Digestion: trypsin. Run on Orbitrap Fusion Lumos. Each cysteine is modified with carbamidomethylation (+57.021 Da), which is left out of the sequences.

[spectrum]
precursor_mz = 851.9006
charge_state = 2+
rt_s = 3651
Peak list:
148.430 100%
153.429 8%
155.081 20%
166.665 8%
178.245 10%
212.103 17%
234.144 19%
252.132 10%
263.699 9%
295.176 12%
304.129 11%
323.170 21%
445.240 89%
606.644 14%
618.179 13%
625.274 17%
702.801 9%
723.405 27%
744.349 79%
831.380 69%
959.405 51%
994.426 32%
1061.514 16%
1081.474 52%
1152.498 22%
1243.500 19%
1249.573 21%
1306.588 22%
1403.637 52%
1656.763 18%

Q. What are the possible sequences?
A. EGLPGPASYSPSDPNSK
Chance of being right: 99%
Other contenders: none close

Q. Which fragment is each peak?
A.
234.14: y2
445.24: y4
744.35: y7
831.38: y8
1081.47: y10
1249.57: y12
1306.59: y13
1403.64: y14
155.08: PG internal
212.10: PN internal
252.13: PGP internal
323.17: PGPA internal

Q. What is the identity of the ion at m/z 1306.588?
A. The identity of the m/z 1306.588 peak is y13: the last 13 residues (GPASYSPSDPNSK), charge 1+.